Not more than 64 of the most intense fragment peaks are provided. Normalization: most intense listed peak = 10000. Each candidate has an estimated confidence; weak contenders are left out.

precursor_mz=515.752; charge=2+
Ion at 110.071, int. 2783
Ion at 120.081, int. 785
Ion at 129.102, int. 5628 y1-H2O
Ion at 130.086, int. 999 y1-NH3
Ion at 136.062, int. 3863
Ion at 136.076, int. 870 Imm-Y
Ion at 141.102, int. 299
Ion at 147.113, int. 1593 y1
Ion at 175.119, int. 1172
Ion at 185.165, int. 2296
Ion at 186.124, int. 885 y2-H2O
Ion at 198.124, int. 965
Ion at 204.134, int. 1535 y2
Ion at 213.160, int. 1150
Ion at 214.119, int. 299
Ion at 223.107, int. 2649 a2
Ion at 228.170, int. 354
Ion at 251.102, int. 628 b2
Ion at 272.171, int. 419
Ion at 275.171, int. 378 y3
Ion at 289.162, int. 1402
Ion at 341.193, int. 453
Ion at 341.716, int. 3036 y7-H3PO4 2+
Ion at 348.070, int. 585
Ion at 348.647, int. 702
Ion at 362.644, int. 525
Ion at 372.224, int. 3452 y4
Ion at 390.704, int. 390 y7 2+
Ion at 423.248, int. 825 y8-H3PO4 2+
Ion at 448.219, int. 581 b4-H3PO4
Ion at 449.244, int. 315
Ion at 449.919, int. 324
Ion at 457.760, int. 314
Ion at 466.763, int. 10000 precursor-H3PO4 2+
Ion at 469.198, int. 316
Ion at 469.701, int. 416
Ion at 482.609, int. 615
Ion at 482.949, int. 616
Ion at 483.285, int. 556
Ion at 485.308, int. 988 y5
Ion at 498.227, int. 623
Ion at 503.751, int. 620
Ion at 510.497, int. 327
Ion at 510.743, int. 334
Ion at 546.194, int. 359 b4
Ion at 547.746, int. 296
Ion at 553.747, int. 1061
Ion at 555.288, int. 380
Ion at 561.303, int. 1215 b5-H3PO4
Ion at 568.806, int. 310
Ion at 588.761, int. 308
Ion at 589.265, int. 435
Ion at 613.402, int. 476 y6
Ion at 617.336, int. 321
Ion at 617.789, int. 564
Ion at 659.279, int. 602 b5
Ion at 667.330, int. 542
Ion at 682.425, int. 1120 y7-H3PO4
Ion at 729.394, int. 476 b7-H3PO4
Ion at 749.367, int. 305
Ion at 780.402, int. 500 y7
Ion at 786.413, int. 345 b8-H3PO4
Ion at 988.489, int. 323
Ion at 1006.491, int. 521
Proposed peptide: SYS[+79.9663]KIPAGK 99%
Modifications: phosphorylation on S3
Molecular formula: C43H72N11O16P
Matched intensity: 58%
Cleavages seen: 7 of 8
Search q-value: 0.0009
Protein match: Inorganic pyrophosphatase (ppa, Q9HWZ6)
Neutral mass: 1029.489 Da
Residues the ladder does not order: S1-Y2

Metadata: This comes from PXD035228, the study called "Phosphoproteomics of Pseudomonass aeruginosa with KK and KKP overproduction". Sample species: Pseudomonas aeruginosa PAO1. Sample details: strain: PAO1; genotype: overexpression of pfkA-pfkB-pfpC (KKP) from pHERD20T; treatment: L-arabinose induction; medium: LB with ampicillin. Digestion of the proteins employed trypsin. How were the spectra acquired? On Q Exactive HF, using HCD.